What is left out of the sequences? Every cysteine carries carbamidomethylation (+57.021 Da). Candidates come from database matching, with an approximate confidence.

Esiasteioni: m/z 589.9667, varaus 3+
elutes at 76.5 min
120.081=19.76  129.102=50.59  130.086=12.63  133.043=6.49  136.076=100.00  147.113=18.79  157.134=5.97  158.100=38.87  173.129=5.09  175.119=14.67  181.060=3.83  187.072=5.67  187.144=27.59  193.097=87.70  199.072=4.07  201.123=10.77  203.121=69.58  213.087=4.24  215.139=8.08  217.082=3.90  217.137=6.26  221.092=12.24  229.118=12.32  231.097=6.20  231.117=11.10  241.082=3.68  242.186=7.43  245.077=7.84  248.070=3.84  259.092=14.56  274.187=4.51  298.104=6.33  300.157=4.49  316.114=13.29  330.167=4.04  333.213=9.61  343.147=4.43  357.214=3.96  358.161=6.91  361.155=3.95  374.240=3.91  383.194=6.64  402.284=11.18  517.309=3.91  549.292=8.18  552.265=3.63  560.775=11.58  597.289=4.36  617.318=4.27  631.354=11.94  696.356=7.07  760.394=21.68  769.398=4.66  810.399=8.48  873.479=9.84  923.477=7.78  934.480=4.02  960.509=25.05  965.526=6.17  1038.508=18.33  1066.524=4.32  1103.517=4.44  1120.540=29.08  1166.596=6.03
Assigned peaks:
147.113,y1 +K
333.213,y3 +SV
549.292,y5 +SE
696.356,y6 +F
810.399,y7 +N
923.477,y8 +I
1038.508,y9 +D
1166.596,y10 +K
769.398,y13++ +EEI
231.117,b2 +MV
129.102,y1-H2O
130.086,y1-NH3
760.394,y13-H2O++
203.121,a2
357.214,internal IKD
358.161,internal VEE
120.081,imm. F
ID: MVEEIKDINFSESVK
Est. probability: 99%
Modifications: none | Bonds covered: 9 of 14 | Residues the ladder does not order: M1-V2, E3-I5, S11-E12, S13-V14

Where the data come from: Sample conditions: organism: Clostridium kluyveri-dominated enrichment culture; material: cell pellet; medium: mineral medium. The proteins had been digested by trypsin. Spectra from Q Exactive, fragmentation method HCD.